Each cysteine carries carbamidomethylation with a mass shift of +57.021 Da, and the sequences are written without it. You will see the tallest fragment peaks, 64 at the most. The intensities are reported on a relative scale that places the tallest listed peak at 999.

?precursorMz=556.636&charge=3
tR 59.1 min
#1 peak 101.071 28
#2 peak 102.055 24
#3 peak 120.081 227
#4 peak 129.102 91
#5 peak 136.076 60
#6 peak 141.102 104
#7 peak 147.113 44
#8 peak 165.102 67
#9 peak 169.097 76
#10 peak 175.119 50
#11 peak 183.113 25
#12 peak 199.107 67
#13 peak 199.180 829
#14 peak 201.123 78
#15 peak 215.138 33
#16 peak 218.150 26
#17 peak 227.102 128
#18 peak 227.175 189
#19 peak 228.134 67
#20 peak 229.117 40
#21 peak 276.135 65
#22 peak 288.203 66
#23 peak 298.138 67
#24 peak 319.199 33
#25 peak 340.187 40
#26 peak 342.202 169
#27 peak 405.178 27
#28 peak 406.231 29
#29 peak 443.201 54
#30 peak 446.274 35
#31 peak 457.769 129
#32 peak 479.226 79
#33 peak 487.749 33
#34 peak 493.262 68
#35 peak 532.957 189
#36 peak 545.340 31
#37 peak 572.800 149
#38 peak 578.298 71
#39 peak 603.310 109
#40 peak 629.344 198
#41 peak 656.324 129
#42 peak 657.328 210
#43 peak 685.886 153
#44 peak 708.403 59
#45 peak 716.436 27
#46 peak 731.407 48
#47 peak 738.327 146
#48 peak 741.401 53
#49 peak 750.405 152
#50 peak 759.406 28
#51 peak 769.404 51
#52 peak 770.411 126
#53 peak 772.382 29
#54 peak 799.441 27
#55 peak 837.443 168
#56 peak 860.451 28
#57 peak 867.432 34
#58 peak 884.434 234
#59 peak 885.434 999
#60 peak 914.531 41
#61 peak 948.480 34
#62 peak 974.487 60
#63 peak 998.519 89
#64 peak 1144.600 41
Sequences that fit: {"APEILGINEKGEEIR": 0.99}
PTMs: none
Molecular formula: C72H122N20O25
Monoisotopic mass: 1666.8890 Da
Cleavages seen: 11 of 14
Protein match: thioredoxin-dependent peroxiredoxin (DWX27_03315, A0A412PG88)
Location: 8-22
Taxon: Bacteroides intestinalis
Peaks accounted for:
102.055  immonium E
141.102  a2+
169.097  b2+
175.119  y1+
288.203  y2+
298.138  b3+
340.187  internal-PEI
487.749  y8++
532.957  y14+++
572.800  y10++
603.310  y5+
629.344  y11++
685.886  y12++
731.407  y6+
741.401  y13-H2O++
750.405  y13++
860.451  y7+
974.487  y8+
1144.600  y10+
Likely interfering peptide: LIDIYSSTAK (2+, m/z 555.80): y1+ 147.113, y2+ 218.150, b2+ 227.175, y3+ 319.199, b3+ 342.202, y4+ 406.231, y5+ 493.262, y6+ 656.324, y7+ 769.404, y8+ 884.434

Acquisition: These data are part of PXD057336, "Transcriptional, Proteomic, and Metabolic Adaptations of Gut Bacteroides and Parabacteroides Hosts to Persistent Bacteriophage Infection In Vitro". Digested with trypsin. Acquired on Orbitrap Exploris 480 with HCD.